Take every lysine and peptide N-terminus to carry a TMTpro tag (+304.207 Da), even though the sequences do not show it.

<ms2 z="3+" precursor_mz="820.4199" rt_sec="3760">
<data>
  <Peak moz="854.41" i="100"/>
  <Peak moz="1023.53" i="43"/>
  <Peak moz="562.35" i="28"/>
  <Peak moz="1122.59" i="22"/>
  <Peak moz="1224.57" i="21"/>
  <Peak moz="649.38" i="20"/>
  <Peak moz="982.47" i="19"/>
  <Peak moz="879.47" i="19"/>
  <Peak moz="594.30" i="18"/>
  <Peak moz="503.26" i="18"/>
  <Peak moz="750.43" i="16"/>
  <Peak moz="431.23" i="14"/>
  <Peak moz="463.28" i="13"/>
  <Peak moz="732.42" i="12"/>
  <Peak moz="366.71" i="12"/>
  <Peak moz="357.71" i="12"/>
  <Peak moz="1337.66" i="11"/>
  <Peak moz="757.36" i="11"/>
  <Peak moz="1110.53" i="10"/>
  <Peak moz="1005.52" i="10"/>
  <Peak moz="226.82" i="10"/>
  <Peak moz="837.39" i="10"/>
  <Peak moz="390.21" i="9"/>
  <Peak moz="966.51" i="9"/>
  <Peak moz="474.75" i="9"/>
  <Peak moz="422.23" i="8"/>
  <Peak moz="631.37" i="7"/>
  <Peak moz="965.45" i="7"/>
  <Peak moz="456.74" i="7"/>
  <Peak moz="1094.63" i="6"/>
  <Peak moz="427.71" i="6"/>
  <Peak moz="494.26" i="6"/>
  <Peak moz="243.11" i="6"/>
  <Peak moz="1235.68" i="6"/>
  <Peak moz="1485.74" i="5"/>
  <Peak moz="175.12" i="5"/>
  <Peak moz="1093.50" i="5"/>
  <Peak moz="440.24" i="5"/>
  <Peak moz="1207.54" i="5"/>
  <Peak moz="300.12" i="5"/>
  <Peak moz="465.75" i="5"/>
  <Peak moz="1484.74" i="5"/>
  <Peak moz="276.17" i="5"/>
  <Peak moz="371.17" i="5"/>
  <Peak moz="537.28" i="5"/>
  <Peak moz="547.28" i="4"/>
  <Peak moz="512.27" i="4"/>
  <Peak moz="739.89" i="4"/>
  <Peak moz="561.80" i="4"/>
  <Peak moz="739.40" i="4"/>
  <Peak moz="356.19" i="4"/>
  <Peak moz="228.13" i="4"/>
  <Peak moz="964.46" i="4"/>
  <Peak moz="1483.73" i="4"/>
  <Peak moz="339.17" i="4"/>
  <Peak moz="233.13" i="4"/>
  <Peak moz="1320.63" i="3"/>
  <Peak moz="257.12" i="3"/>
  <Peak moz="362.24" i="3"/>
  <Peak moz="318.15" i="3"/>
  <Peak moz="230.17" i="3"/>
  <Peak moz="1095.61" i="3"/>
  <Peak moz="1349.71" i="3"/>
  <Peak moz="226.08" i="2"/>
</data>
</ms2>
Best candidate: GTVSTESGVLNQQPYGFNTR
Match probability: 0.99
Chemical formula: C100[13C]7H168N28[15N]2O36; Monoisotopic mass: 2458.2413 Da; Precursor mass error: -1.4 ppm; Explained intensity: 73%; Bonds covered: 18 of 19; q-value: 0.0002; Neutral mass: 2458.238 Da; Order not fixed by the main ion series: S7-G8
Peak identities:
m/z 175.12: y(1)
m/z 228.13: LN internal
m/z 243.11: NQ internal
m/z 257.12: QQ internal
m/z 276.17: y(2)
m/z 318.15: PYG internal
m/z 356.19: LNQ internal
m/z 362.24: b(1)
m/z 371.17: NQQ internal
m/z 390.21: y(3)
m/z 427.71: y(7)++
m/z 463.28: b(2)
m/z 537.28: y(4)
m/z 562.35: b(3)
m/z 594.30: y(5)
m/z 631.37: b(4)-H2O
m/z 649.38: b(4)
m/z 732.42: b(5)-H2O
m/z 750.43: b(5)
m/z 757.36: y(6)
m/z 837.39: y(7)-NH3
m/z 854.41: y(7)
m/z 879.47: b(6)
m/z 964.46: y(8)-H2O
m/z 965.45: y(8)-NH3
m/z 982.47: y(8)
m/z 1005.52: b(8)-H2O
m/z 1023.53: b(8)
m/z 1093.50: y(9)-NH3
m/z 1110.53: y(9)
m/z 1122.59: b(9)
m/z 1207.54: y(10)-NH3
m/z 1224.57: y(10)
m/z 1235.68: b(10)
m/z 1320.63: y(11)-NH3
m/z 1337.66: y(11)
m/z 1349.71: b(11)

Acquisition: The protein sample was treated with trypsin for digestion. MS used: Orbitrap Fusion Lumos.